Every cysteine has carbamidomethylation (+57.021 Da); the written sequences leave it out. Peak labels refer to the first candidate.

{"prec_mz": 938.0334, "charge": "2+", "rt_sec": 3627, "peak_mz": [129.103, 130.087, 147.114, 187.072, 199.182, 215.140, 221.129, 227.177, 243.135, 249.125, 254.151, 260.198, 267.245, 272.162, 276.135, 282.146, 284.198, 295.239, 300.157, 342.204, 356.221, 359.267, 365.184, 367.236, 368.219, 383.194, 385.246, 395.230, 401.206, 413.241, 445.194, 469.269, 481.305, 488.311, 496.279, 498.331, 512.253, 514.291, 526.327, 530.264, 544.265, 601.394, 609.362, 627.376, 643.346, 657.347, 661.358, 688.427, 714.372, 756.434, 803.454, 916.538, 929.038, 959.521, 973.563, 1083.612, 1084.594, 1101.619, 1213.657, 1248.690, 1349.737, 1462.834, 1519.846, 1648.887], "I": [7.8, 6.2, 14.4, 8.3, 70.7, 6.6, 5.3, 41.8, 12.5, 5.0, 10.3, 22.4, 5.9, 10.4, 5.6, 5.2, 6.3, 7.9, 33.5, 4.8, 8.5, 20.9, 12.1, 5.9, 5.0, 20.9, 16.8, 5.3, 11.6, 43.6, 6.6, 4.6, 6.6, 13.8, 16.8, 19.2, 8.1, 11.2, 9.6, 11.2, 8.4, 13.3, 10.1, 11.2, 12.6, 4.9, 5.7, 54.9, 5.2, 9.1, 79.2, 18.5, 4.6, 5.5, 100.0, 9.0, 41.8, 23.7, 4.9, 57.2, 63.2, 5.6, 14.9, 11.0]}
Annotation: 973.56 is y9, 803.45 is y7, 199.18 is a2, 1349.74 is y12, 1248.69 is y11, 688.43 is y6, 413.24 is b4, 227.18 is b2, 1084.59 is y10-NH3, 300.16 is IEG internal, 1101.62 is y10, 260.20 is y2, 359.27 is y3, 498.33 is a5, 916.54 is y8, 385.25 is a4, 1519.85 is y14, 147.11 is y1, 488.31 is y4, 601.39 is y5, 243.14 is IE internal, 401.21 is EGLT internal, 627.38 is b6, 1648.89 is y15, 272.16 is GLT internal, 254.15 is GLT-H2O internal, 609.36 is b6-H2O, 526.33 is b5, 756.43 is b7-H2O, 1083.61 is y10-H2O, 356.22 is b3, 187.07 is EG internal, 129.10 is y1-H2O, 445.19 is N(deam)SLE internal, 215.14 is LT internal, 130.09 is y1-NH3, 276.14 is FQ internal, 1462.83 is y13, 959.52 is b9, 221.13 is TF-CO internal, 395.23 is b4-H2O, 282.15 is IEG-H2O internal, 249.13 is TF internal, 342.20 is LEV internal
What it could be:
  LIEGLTFQGLN(deam)SLEVLK (0.99)
Modifications: deamidation on N11
Calculated monoisotopic mass: 1874.0401 Da
Share of listed intensity explained: 85%
Protein: Leucine-rich repeats and immunoglobulin-like domains protein 1 (LRIG1, Q96JA1)
Residues: 225-241
Protein's organism: Homo sapiens
Residues whose order the peaks leave open: none

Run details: The sample was prepared from Homo sapiens. The proteins were cleaved with trypsin. Fragmentation by HCD.